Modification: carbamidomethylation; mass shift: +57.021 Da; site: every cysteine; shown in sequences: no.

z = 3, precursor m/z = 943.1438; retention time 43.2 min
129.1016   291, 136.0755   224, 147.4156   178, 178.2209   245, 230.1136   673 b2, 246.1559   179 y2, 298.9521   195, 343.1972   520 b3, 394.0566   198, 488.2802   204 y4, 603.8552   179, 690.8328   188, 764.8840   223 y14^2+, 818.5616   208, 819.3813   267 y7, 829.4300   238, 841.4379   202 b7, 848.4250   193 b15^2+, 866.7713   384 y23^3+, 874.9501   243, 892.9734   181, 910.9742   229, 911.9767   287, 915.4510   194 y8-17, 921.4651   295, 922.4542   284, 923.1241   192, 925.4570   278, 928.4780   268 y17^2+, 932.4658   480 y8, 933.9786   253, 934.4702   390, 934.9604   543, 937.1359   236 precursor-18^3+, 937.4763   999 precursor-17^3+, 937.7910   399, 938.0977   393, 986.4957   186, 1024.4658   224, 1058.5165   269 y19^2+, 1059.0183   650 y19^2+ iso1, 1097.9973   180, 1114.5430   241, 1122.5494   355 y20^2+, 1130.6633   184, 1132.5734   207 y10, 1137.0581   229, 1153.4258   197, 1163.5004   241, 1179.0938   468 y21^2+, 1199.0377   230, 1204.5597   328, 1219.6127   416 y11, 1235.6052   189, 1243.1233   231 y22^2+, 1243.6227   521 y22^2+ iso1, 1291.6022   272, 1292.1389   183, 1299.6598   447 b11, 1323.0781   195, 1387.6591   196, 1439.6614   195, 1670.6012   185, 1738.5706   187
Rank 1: TQLQLQEMAQKATHSSLLSEDLEAR
How sure: 0.99
Modified residues: none; Chemical formula: C118H199N35O43S; Bonds covered: 14 of 24; Neutral mass: 2826.410 Da; Order not shown by the fragments: T1-Q2, A9-K11, A12-H14, S16-L17, S19-D21, L22-E23, A24-R25

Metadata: Experimental condition: run type: standard. Precursors were fragmented using HCD. Source: synthetic peptides.